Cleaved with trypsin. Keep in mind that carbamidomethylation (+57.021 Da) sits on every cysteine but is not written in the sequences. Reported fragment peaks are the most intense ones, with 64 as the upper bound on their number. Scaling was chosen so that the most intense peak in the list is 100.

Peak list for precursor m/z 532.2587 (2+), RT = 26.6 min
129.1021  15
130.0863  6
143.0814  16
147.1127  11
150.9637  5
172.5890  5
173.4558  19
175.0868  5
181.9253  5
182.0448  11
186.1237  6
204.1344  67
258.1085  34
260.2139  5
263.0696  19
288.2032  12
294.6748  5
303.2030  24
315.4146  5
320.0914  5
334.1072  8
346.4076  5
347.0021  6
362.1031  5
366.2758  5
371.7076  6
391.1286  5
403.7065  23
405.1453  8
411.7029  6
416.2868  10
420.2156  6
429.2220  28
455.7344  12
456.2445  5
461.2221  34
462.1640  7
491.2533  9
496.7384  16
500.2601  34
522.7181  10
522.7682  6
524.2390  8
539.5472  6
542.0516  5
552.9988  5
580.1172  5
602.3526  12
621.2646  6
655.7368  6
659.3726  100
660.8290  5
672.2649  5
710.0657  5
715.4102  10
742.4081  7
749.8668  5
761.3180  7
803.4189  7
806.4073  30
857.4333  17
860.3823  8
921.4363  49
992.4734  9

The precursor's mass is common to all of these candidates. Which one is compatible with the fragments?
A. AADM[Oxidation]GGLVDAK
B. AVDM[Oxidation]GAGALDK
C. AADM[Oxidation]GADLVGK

Which one? C, AADM[Oxidation]GADLVGK.

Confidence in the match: 0.99
Assignments: 147.11 -> y1 | 204.13 -> y2 | 303.20 -> y3 | 416.29 -> y4 | 602.35 -> y6 | 659.37 -> y7 | 806.41 -> y8 | 403.71 -> y8²⁺ | 921.44 -> y9 | 461.22 -> y9²⁺ | 992.47 -> y10 | 496.74 -> y10²⁺ | 143.08 -> b2 | 258.11 -> b3 | 405.15 -> b4 | 462.16 -> b5 | 761.32 -> b8 | 860.38 -> b9 | 129.10 -> y1-H2O | 130.09 -> y1-NH3 | 186.12 -> y2-H2O | 742.41 -> y8-CH4SO | 371.71 -> y8-CH4SO²⁺ | 857.43 -> y9-CH4SO | 429.22 -> y9-CH4SO²⁺ | 500.26 -> p-CH4SO²⁺ | 263.07 -> internal DM[Oxidation] | 320.09 -> internal DM[Oxidation]G | 334.11 -> internal ADM[Oxidation] | 391.13 -> internal ADM[Oxidation]G